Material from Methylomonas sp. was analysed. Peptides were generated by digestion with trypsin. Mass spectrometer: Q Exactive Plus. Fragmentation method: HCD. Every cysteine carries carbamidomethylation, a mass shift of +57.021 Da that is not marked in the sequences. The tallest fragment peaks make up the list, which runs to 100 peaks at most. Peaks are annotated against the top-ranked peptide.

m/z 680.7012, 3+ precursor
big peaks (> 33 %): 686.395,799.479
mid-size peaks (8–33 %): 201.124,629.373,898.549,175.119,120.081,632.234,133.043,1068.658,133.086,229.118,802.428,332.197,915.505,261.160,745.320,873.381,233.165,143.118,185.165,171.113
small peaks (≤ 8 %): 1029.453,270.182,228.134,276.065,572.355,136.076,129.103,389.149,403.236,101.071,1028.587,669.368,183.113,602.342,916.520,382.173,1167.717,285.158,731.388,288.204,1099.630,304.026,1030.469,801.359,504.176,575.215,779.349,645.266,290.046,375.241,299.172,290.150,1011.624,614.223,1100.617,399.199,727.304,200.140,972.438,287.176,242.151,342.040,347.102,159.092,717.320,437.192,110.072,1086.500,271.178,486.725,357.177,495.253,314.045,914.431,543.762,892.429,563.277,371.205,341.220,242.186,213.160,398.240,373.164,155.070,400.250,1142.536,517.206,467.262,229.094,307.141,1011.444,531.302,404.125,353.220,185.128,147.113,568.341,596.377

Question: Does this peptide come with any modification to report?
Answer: Nope.

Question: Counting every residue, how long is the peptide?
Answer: It has 20 residues.

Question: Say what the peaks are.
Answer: 101.071: imm. Q, 133.043: imm. C(cam), 143.118: int. GI-CO, 171.113: int. GI, 175.119: y1, 185.165: int. LV-CO, 200.140: int. QV-CO, 201.124: a2, 213.160: int. LV, 228.134: int. QV, 229.094: int. GGN, 229.118: b2, 242.151: int. IQ, 270.182: int. VGL, 271.178: y2-NH3, 276.065: int. CD, 285.158: int. QVG, 288.204: y2, 299.172: int. GIQ, 341.220: int. IQV, 347.102: int. CDA, 357.177: int. DAGI, 389.149: b3, 398.240: int. GIQV, 404.125: int. CDAG, 504.176: b4, 572.355: y5, 575.215: b5, 614.223: b6-H2O, 629.373: y6, 632.234: b6, 669.368: y7-NH3, 686.395: y7, 717.320: a7, 727.304: b7-H2O, 745.320: b7, 799.479: y8, 873.381: b8, 898.549: y9, 972.438: b9, 1011.444: b10-H2O, 1011.624: y10, 1068.658: y11, 1167.717: y12

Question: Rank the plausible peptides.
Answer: DLCDAGIQVGLVIGGGNILR
Probability correct: 99%
Probable second peptide in the scan: LFALLAEAGWLR/2 at m/z 680.39, with 261.160: b2, 332.197: b3, 531.302: y4, 602.342: y5, 731.388: y6, 915.505: y8, 1028.587: y9, 1099.630: y10